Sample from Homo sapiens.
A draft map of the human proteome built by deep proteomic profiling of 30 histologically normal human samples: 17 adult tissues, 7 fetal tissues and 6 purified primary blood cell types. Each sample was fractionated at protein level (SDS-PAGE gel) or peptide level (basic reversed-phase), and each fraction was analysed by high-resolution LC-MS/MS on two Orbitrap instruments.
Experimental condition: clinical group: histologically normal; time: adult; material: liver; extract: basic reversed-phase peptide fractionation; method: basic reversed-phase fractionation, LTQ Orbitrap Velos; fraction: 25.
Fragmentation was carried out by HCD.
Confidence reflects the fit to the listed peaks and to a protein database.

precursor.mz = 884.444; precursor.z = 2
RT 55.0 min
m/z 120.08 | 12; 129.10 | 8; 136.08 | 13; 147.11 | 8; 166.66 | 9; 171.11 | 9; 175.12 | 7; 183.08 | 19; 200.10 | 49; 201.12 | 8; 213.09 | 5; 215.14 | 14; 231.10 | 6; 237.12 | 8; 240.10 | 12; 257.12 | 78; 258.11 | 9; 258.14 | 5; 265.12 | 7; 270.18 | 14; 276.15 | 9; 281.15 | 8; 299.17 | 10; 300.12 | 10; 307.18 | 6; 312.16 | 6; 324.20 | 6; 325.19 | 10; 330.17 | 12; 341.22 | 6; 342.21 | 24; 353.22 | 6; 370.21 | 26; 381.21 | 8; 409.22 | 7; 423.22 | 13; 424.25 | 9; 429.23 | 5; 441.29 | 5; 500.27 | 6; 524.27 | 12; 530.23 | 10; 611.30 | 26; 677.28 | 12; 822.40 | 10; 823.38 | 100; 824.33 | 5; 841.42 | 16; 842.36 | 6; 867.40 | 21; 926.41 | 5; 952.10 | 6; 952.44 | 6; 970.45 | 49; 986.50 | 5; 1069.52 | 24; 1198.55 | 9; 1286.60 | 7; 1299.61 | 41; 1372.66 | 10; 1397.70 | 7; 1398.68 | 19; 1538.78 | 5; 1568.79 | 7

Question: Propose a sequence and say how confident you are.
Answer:
- AQGLVTEVFPDSTFQ(deam)K - 99%

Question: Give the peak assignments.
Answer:
147.11,y1 +K
276.15,y2 +Q(deam)
423.22,y3 +F
524.27,y4 +T
611.30,y5 +S
823.38,y7 +PD
970.45,y8 +F
1069.52,y9 +V
1198.55,y10 +E
1299.61,y11 +T
1398.68,y12 +V
1568.79,y14 +GL
200.10,b2 +AQ
257.12,b3 +G
370.21,b4 +L
129.10,y1-H2O
258.14,y2-H2O
952.44,y8-H2O
183.08,b2-NH3
240.10,b3-NH3
342.21,a4
171.11,int(GL)
201.12,int(VT)
213.09,int(PD)
231.10,int(TE)
270.18,int(GLV)
299.17,int(QGL)
300.12,int(PDS)
312.16,int(VTE-H2O)
330.17,int(VTE)
429.23,int(VTEV)
677.28,int(PDSTFQ(deam))
120.08,immonium F

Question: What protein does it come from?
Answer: Enoyl-CoA delta isomerase 2 (ECI2, O75521), residues 313 to 328.

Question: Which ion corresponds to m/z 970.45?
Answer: mz=970.45; ion=y8; description=the last 8 residues (FPDSTFQK), charge 1+

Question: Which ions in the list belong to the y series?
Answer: y1, y2, y3, y4, y5, y7, y8, y9, y10, y11, y12 and y14.